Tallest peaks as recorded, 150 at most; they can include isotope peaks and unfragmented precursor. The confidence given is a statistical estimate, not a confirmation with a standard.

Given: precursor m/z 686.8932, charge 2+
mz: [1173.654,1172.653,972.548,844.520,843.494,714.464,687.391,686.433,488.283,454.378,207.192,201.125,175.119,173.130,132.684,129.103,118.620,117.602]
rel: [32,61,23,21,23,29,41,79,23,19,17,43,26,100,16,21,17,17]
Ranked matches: {"SISLEELILEAR": "99%"}
Modifications: none
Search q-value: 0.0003
Source protein: Magnesium/cobalt efflux protein (C3Y92_12040, A0A4P6HL95)
Precursor neutral mass: 1371.772 Da
Peaks accounted for: 175.119: y1; 488.283: y4; 714.464: y6; 843.494: y7; 972.548: y8; 1172.653: y10; 201.125: b2; 173.130: a2; 1173.654: y10 M+1

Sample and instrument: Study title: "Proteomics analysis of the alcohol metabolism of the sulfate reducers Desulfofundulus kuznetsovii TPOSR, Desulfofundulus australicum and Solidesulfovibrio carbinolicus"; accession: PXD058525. Conditions of this sample: material: cells; genotype: wild type; treatment: electron donor: ethanol; dose: 20 mM; medium: sulfate basal medium with cobalt and vitamin B12; time: mid-exponential phase. Digest: trypsin. Instrument: Orbitrap Exploris 480, HCD.